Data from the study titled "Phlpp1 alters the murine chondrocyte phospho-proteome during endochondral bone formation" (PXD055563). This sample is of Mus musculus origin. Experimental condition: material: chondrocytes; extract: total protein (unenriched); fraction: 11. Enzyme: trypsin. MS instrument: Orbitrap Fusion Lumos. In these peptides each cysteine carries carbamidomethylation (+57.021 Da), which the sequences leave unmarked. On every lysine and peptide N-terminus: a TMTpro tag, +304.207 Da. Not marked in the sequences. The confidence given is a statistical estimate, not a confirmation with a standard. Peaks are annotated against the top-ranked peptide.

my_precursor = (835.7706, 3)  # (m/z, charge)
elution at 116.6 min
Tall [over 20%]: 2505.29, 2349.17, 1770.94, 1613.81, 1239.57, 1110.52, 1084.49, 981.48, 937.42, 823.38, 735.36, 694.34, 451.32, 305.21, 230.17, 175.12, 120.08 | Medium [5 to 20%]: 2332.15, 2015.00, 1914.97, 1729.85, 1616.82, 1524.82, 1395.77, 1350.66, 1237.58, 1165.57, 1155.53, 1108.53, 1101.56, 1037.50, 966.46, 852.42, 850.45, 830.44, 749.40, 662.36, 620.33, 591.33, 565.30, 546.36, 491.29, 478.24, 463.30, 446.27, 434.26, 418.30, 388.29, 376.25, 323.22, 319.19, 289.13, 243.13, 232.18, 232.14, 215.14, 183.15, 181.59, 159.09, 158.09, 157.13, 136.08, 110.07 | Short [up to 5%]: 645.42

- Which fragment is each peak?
  - b3, 735.36
- y1, 175.12
- cleaved tag, 305.21
- parent, 2505.29
- y11, 1239.57
- y9, 981.48
- y10, 1110.52
- y13, 1770.94
- y8, 850.45
- b7, 1524.82
- y7, 749.40
- b1, 491.29
- a1, 463.30
- b6, 1395.77
- b2, 620.33
- y5, 591.33
- b11, 1914.97
- y1-NH3, 158.09
- Imm-W, 159.09
- y4, 478.24
- y15, 2015.00
- y6, 662.36
- y2-NH3, 289.13

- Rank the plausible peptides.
  WEDVKEEMTSALATMR, secure
Probably co-isolated: EMEENFALEAANYQDTIGR (3+), giving y2 232.14, y4 446.27, b2 565.30, b3 694.34, b4 823.38, y7 852.42, b5 937.42, y8 966.46, y9 1037.50, b6 1084.49, y10 1108.53, b7 1155.53, y11 1237.58, y12 1350.66